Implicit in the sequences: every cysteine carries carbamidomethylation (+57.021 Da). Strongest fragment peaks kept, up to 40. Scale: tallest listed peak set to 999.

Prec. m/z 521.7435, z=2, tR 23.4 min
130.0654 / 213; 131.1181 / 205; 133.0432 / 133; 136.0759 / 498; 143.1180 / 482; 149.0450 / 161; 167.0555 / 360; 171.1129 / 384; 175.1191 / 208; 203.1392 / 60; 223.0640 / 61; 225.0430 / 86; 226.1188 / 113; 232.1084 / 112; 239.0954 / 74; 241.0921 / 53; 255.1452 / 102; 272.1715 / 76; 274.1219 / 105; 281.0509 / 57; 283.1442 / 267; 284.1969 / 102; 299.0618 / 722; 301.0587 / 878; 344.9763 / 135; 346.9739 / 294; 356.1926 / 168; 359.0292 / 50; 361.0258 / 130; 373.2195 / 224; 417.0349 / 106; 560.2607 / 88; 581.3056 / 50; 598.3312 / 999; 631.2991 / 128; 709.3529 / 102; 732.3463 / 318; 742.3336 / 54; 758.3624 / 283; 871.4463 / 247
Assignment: FYTACQPR (high, 99%)
Chemical formula: C46H67N13O13S | Error: +2.2 ppm | Bond coverage: 5 of 7 | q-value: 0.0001 | Protein's organism: Equus caballus | Measured neutral mass: 1041.472 Da | Stretches of unproven order: F1-Y2, C5-Q6
Assignments: C(cam) immonium (133.0432) | Y immonium (136.0759) | y1 (175.1191) | y2-NH3 (255.1452) | y2 (272.1715) | a2 (283.1442) | y4 (560.2607) | y5 (631.2991) | y6 (732.3463)

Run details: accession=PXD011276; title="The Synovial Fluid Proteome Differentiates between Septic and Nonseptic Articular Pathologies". Sample: Equus caballus. The sample: material: synovial fluid; health: healthy; collection: post mortem, abattoir; extract: ProteoMiner low-abundance protein enrichment, on-bead tryptic digest. Proteolysis was carried out with trypsin. The instrument in this experiment was Q Exactive.